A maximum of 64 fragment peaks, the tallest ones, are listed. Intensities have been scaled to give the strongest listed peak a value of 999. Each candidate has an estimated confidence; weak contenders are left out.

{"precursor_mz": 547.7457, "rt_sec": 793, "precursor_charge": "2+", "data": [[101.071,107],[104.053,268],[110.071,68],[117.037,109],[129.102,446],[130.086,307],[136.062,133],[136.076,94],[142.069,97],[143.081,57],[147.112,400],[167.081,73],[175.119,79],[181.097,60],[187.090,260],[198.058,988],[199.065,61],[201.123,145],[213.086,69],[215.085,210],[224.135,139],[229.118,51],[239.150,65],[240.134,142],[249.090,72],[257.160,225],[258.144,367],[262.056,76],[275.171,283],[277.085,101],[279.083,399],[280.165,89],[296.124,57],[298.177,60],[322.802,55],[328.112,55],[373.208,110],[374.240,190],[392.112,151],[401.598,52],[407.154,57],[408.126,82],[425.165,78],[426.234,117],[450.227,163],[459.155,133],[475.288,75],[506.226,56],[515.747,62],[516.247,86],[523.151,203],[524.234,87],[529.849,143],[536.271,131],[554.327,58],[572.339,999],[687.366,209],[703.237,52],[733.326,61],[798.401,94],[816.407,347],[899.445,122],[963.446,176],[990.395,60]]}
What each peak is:
- y1 +K, 147.112
- y2 +Q, 275.171
- y3 +V, 374.240
- y4 +T, 475.288
- y5 +P, 572.339
- y6 +D, 687.366
- y7 +E, 816.407
- y8 +M[Oxidation], 963.446
- b2 +MM[Oxidation], 279.083
- b3 +E, 408.126
- b4 +D, 523.151
- y1-H2O, 129.102
- y1-NH3, 130.086
- y2-H2O, 257.160
- y2-NH3, 258.144
- y5-H2O, 554.327
- y7-H2O, 798.401
- y8-CH4SO, 899.445
- b2-CH4SO, 215.085
- b4-CH4SO, 459.155
- b6-H2O, 703.237
- p-CH4SO 2+, 515.747
- internal TV, 201.123
- internal DP, 213.086
- internal M[Oxidation]E-CO, 249.090
- internal M[Oxidation]E, 277.085
- internal PTV-H2O, 280.165
- internal PTV, 298.177
- internal M[Oxidation]ED, 392.112
- internal PTVQ, 426.234
- imm(Q), 101.071
- imm(M), 104.053
Proposed sequence: MM[Oxidation]EDPTVQK (prob. 0.90); M[Oxidation]MEDPTVQK (prob. 0.10)
Too few site-determining ions to place the modification firmly.
Mods: oxidation on M2; Chemical formula: C44H75N11O17S2; Intensity explained: 63%; Precursor neutral mass: 1093.477 Da

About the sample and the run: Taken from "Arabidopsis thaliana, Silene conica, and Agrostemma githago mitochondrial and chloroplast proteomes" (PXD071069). Sample details: organism: Arabidopsis thaliana; strain: Col-0; material: purified chloroplasts from rosette leaves; time: about 9 weeks after sowing; medium: potting mix, short day (10 h light); extract: PreOmics iST lysis, S-trap tryptic digest. The digesting enzyme was trypsin. Spectra were acquired by HCD fragmentation; the instrument was Q Exactive HF.